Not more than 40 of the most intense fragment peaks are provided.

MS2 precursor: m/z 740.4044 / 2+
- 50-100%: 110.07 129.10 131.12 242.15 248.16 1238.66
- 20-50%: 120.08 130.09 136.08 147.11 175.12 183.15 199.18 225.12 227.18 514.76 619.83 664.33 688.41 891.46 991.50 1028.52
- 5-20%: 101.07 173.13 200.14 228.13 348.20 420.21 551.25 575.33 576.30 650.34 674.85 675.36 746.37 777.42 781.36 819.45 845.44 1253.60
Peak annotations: 147.11: y1, 248.16: y2, 420.21: y4, 551.25: y5, 664.33: y6, 777.42: y7, 891.46: y8, 1028.52: y9, 514.76: y9^2, 1238.66: y11, 619.83: y11^2, 242.15: b2, 129.10: y1-18, 130.09: y1-17, 674.85: y12-18^2, 225.12: b2-17, 199.18: internal LL-28, 200.14: internal NL-28, 227.18: internal LL, 228.13: internal NL, 348.20: internal PIH, 688.41: internal PIHNLL, 101.07: Imm-Q, 110.07: Imm-H, 675.36: y12-18^2 iso1
Proposed peptide: LQPIHNLLMGDTK - confident, 99%
Modified residues: none
Formula: C65H110N18O19S
Bond coverage: 9 of 12
Protein: Catechol O-methyltransferase (COMT, P21964)
Position in protein: 43-55
Organism: Homo sapiens
Neutral mass: 1478.794 Da
Order not fixed by the main ion series: L1-Q2, P3-I4, G10-D11

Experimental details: Species of origin: Homo sapiens. Experimental condition: material: liver tissue; method: LC-MS/MS, Q Exactive HF. Dissociation method: HCD.